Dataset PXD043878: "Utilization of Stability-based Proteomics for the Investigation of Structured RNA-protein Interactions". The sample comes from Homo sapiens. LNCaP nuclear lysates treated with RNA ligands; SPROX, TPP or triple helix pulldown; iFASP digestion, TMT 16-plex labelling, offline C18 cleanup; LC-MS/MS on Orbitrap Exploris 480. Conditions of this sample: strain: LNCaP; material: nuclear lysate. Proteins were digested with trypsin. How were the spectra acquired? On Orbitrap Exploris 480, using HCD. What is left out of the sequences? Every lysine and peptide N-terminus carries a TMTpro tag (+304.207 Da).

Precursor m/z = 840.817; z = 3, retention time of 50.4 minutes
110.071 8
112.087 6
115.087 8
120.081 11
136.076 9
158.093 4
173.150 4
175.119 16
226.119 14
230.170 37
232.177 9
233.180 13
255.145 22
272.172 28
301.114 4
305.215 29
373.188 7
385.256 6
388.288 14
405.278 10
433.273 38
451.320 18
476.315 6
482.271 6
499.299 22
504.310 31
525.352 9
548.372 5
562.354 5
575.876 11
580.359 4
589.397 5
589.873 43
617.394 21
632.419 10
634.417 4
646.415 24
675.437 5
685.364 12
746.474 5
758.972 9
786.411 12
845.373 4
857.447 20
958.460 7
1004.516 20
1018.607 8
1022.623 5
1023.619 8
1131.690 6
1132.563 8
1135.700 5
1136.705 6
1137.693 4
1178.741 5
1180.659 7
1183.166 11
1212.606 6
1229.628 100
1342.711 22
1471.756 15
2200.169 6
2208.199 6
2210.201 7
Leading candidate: QAIKELPQFATGENLPR (prob. 99%)
Formula: C101[13C]14H188N26[15N]4O32
Theoretical neutral mass: 2519.4357 Da
Explained intensity: 70%
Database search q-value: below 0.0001
Measured neutral mass: 2519.429 Da
Order taken from the database: P7-Q8, G12-E13
Peaks accounted for: 175.119 = y1+, 272.172 = y2+, 385.256 = y3+, 499.299 = y4+, 685.364 = y6+, 786.411 = y7+, 857.447 = y8+, 1004.516 = y9+, 1229.628 = y11+, 1342.711 = y12+, 1471.756 = y13+, 433.273 = b1+, 504.310 = b2+, 617.394 = b3+, 525.352 = b4++, 1178.741 = b5+, 589.873 = b5++, 646.415 = b6++, 758.972 = b8++, 158.093 = y1-NH3+, 255.145 = y2-NH3+, 482.271 = y4-NH3+, 1212.606 = y11-NH3+, 405.278 = a1+, 476.315 = a2+, 589.397 = a3+, 226.119 = internal-PQ, 301.114 = internal-GEN, 373.188 = internal-PQF, 562.354 = internal-KE, 675.437 = internal-IKE, 746.474 = internal-AIKE, 112.087 = imm. R-NH3, 120.081 = imm. F, 305.215 = cleaved tag